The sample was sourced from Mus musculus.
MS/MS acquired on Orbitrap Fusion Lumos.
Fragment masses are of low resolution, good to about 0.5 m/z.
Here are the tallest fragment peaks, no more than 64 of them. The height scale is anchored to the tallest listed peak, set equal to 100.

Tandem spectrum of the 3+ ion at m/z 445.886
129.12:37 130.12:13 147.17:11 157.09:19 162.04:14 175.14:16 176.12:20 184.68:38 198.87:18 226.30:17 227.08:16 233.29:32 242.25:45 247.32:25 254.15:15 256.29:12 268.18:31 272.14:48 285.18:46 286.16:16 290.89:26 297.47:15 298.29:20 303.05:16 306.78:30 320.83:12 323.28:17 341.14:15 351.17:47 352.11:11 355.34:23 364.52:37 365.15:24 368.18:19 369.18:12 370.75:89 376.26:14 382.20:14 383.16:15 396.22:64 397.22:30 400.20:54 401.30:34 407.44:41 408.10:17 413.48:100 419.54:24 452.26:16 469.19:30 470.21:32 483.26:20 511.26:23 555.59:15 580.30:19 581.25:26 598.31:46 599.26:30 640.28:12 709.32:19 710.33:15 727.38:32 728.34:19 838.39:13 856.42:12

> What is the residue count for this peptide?
10 residues long.

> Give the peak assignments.
129.12: a1 or y1-H2O
147.17: y1
256.29: b4²⁺
285.18: b2
303.05: y2
320.83: b5²⁺
351.17: y8³⁺
382.20: b3 or y3-H2O
400.20: y3
413.48: prec-H3PO4³⁺
469.19: b7²⁺ or y4-H3PO4
511.26: b4
640.28: b5
838.39: b7-H3PO4
856.42: y7-H3PO4

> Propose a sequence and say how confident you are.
{"RKPEEES[Phospho]PRK": "99%"}

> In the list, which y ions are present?
y1, y2, y3 and y8.

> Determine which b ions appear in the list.
b2, b4 and b5.